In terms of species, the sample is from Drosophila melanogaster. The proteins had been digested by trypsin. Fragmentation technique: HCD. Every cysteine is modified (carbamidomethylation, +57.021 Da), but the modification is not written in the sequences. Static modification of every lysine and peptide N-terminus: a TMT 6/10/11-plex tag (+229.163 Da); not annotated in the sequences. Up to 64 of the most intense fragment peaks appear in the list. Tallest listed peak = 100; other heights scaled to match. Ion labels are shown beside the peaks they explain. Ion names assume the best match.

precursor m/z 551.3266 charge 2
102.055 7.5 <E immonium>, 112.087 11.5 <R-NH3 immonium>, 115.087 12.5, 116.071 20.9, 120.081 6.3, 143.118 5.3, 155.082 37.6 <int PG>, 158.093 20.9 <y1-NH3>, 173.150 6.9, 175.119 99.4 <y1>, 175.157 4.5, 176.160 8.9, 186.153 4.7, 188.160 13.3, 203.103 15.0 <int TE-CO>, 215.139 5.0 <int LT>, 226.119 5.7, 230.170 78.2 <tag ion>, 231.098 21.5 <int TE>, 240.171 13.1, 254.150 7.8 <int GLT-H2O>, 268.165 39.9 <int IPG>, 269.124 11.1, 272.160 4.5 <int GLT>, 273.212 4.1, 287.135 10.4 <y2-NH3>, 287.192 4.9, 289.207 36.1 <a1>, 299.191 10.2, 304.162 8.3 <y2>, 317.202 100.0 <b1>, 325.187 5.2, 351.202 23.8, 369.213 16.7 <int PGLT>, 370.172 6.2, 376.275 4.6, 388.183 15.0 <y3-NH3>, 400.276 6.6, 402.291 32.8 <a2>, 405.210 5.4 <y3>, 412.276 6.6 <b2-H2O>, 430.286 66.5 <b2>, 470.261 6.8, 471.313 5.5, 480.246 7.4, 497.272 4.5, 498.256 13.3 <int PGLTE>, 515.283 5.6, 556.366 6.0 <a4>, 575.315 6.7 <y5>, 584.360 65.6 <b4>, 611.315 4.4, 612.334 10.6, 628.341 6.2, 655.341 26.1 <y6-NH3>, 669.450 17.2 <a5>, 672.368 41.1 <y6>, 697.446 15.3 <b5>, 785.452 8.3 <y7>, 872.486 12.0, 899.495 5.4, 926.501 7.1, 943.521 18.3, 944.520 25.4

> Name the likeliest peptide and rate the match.
SIPGLTER [0.99]

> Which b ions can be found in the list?
b1, b2, b4 and b5.

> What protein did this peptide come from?
Lysine--tRNA ligase (Aats-lys-RC, G7H7Z0), residues 494 to 501; it is shared, with other genes numbering 1.

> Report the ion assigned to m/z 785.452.
The annotation at m/z 785.452 is y7, which stands for the last 7 residues (IPGLTER), charge 1+.

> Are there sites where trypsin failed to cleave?
Missed sites: 0.